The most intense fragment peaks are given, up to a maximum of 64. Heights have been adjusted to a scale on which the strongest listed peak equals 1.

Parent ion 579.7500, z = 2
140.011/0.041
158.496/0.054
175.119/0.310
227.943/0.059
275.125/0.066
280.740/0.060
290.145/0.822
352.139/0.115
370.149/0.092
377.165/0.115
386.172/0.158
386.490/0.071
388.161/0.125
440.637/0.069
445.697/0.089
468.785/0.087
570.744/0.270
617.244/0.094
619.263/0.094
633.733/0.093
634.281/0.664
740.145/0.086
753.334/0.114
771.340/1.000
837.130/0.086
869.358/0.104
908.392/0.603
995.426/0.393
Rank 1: YSHHTQDDR
Posterior probability: 99%
PTMs: none
Monoisotopic mass: 1157.4850 Da
Matched intensity: 85%
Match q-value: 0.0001
Neutral mass: 1157.485 Da
Cleavage: one end was not made by the enzyme
Order not fixed by the main ion series: T5-D7
What each peak is:
* 175.12 = y1
* 275.13 = int HH
* 290.15 = y2
* 370.15 = b3-H2O
* 377.17 = y6-H2O++
* 386.17 = y6++
* 388.16 = b3
* 445.70 = y7-H2O++
* 570.74 = precursor-H2O++
* 617.24 = y5-NH3
* 634.28 = y5
* 753.33 = y6-H2O
* 771.34 = y6
* 869.36 = b7
* 908.39 = y7
* 995.43 = y8

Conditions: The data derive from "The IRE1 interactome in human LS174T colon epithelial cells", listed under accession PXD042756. Sample from Homo sapiens. Sample details: strain: LS174T; material: colon epithelial cell line. Protease for the digest: trypsin. Acquired on Q Exactive. These are deconvoluted peaks, so an ion of higher charge, the precursor included, can appear at its 1+ m/z.